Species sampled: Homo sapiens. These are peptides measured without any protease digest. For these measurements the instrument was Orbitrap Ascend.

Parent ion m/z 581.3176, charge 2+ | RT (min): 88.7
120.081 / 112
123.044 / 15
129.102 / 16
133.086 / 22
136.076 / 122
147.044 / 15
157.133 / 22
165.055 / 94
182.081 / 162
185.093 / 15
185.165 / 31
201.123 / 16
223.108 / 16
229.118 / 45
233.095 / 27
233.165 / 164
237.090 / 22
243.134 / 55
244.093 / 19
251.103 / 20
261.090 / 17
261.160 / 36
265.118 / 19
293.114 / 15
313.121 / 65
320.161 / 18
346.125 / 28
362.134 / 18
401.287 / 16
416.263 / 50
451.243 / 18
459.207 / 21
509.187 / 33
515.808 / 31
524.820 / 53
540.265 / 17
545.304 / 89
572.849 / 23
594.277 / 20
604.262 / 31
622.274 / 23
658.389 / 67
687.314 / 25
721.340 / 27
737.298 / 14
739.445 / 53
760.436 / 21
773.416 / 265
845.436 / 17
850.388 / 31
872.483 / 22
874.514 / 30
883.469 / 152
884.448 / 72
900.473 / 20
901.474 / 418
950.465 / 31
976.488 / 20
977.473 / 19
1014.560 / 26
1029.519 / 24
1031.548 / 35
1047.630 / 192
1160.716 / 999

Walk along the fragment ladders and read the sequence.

The precursor sits at m/z 581.3176 with charge 2+, so the neutral mass is 1160.621 Da.

y series (read from the C-terminus; start 19.018, water plus a proton):
y(n) 416.263: +397.245 = an open gap
y(n) 545.304: +129.041 = E
y(n) 658.389: +113.085 = L/I
y(n) 773.416: +115.027 = D
y(n) 901.474: +128.058 = Q
y(n) 1014.560: +113.086 = L/I
Final y -> MH+: 147.07 = F

Together the steps give FLQDLE<gap 397.245>, with each open stretch written as its mass. L stands for leucine or isoleucine, which have the same mass.

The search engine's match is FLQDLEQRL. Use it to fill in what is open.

397.245 = QRL (calculated 397.244)
Peptide mass: 1160.619 Da (calculated).

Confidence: confident, 99%
Peak assignments: imm. F at 120.081, a(2) at 233.165, b(2) at 261.160, y(3) at 416.263, y(7)++ at 451.243, y(4) at 545.304, y(5) at 658.389, y(6) at 773.416, y(7)-H2O at 883.469, y(7)-NH3 at 884.448, y(7) at 901.474, y(8) at 1014.560